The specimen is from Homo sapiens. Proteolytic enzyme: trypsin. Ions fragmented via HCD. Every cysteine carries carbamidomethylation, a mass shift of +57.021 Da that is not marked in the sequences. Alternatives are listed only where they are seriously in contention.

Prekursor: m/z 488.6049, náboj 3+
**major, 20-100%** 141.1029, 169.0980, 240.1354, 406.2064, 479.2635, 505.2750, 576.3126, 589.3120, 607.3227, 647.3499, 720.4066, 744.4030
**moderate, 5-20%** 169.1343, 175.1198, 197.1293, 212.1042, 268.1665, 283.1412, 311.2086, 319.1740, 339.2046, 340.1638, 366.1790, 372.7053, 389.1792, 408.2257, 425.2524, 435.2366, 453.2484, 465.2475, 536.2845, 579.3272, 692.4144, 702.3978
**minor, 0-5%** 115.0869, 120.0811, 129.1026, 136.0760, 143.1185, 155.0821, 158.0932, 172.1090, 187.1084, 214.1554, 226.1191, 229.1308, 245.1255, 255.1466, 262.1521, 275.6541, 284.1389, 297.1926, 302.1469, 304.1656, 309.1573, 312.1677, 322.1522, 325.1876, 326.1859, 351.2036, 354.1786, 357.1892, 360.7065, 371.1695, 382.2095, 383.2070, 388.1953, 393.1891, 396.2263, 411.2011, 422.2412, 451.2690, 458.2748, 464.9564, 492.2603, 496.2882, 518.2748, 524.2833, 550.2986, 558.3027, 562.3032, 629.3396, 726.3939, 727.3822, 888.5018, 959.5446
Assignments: [(175.1198, "y1"), (262.1521, "y2"), (319.1740, "y3"), (406.2064, "y4"), (505.2750, "y5"), (576.3126, "y6"), (647.3499, "y7"), (744.4030, "y8"), (372.7053, "y8^2+"), (197.1293, "b2"), (268.1665, "b3"), (422.2412, "b5"), (479.2635, "b6"), (550.2986, "b7"), (607.3227, "b8"), (720.4066, "b9"), (888.5018, "b11"), (158.0932, "y1-NH3"), (245.1255, "y2-NH3"), (302.1469, "y3-NH3"), (388.1953, "y4-H2O"), (389.1792, "y4-NH3"), (558.3027, "y6-H2O"), (629.3396, "y7-H2O"), (726.3939, "y8-H2O"), (727.3822, "y8-NH3"), (589.3120, "b8-H2O"), (702.3978, "b9-H2O"), (169.1343, "a2"), (451.2690, "a6"), (579.3272, "a8"), (692.4144, "a9"), (141.1029, "internal AP-CO"), (155.0821, "internal PG"), (169.0980, "internal AP"), (187.1084, "internal VS"), (212.1042, "internal PGG"), (226.1191, "internal APG"), (240.1354, "internal PAA"), (283.1412, "internal APGG"), (325.1876, "internal VAPG"), (339.2046, "internal AGLP"), (340.1638, "internal PGGAG"), (453.2484, "internal PGGAGL")]
Shortlist:
- PVAPGGAGLPAAVSGSR (almost certain)
Monoisotopic mass: 1462.7892 Da | Precursor mass error: +2.5 ppm | Matched intensity: 84% | Cleavages seen: 14 of 16 | From protein: Homeobox protein goosecoid (GSC, P56915) | Location: 61-77 | Species: Homo sapiens | Order not fixed by the main ion series: P1-V2, P4-G5